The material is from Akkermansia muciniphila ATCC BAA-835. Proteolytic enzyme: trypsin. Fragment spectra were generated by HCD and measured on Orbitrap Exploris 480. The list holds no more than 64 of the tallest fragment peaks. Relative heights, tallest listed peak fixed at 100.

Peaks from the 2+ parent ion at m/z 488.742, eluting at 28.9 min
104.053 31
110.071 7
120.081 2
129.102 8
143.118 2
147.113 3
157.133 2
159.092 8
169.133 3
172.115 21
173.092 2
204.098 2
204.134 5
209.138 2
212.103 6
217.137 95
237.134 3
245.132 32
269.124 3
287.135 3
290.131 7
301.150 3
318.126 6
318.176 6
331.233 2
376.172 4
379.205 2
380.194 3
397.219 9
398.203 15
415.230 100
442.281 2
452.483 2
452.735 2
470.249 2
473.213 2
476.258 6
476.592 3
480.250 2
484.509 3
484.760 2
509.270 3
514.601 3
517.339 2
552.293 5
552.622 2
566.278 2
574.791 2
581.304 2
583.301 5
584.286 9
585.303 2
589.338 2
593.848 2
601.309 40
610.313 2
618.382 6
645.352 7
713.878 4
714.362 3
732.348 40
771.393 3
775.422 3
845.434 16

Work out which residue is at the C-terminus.
Lysine [K].

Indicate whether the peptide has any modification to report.
Negative.

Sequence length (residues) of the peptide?
It contains 8 residues.

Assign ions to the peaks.
M immonium = 104.053; y1-18 = 129.102; y1 = 147.113; W immonium = 159.092; y2 = 204.134; PN internal = 212.103; a2 = 217.137; b2 = 245.132; PNG internal = 269.124; MW-28 internal = 290.131; y3-17 = 301.150; MW internal = 318.126; y3 = 318.176; b3 = 376.172; y4-18 = 397.219; y4-17 = 398.203; y4 = 415.230; y5-17 = 584.286; y5 = 601.309; y6 = 732.348; y7 = 845.434

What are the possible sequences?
{"MLMWPNGK": "confident, 99%"}

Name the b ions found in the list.
b2 and b3.

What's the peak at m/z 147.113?
m/z 147.113 corresponds to y1, i.e. the last residue (K), charge 1+.